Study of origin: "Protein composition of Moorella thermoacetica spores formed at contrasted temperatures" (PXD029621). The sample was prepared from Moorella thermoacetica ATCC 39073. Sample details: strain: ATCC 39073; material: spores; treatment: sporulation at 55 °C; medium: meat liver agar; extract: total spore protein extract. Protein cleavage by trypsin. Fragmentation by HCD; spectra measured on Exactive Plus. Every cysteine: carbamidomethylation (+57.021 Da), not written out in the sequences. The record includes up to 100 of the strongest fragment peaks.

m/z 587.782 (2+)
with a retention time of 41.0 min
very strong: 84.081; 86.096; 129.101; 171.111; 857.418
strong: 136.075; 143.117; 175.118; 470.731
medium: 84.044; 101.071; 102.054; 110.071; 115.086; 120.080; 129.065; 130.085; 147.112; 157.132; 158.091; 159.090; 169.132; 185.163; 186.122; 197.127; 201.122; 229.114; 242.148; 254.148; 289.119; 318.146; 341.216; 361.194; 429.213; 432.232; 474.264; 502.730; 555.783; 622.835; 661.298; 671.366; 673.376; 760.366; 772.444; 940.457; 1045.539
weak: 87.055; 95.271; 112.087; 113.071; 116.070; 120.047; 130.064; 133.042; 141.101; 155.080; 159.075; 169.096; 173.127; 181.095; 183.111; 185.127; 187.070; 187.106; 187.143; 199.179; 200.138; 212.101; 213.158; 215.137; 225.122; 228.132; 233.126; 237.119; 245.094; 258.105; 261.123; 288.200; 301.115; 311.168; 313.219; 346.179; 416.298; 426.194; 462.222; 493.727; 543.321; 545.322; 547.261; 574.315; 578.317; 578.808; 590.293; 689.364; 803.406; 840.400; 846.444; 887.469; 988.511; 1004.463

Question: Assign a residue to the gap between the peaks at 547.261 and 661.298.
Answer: gap=114.037; residue=asparagine (N); residue mass=114.043

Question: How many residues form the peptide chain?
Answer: It has 10 residues.

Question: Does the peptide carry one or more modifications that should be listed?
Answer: Yes - oxidation on M3.

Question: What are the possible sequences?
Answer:
1) GIM(+15.99)PVNDAWR [very likely]

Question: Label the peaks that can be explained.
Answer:
- 175.118: y1 +R
- 361.194: y2 +W
- 432.232: y3 +A
- 547.261: y4 +D
- 661.298: y5 +N
- 760.366: y6 +V
- 857.418: y7 +P
- 429.213: y7^2+
- 502.730: y8^2+ +M(+15.99)
- 171.111: b2 +GI
- 318.146: b3 +M(+15.99)
- 158.091: y1-NH3
- 840.400: y7-NH3
- 940.457: y8-CH4SO
- 470.731: y8-CH4SO^2+
- 493.727: y8-H2O^2+
- 254.148: b3-CH4SO
- 143.117: a2
- 555.783: prec-CH4SO^2+
- 159.075: int(DA-CO)
- 169.132: int(PV-CO)
- 187.070: int(DA)
- 197.127: int(PV)
- 245.094: int(M(+15.99)P)
- 261.123: int(IM(+15.99))
- 311.168: int(PVN)
- 426.194: int(PVND)
- 86.096: Imm-L/I
- 87.055: Imm-N
- 112.087: Imm-R-NH3
- 159.090: Imm-W

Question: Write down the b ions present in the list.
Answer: b2 and b3.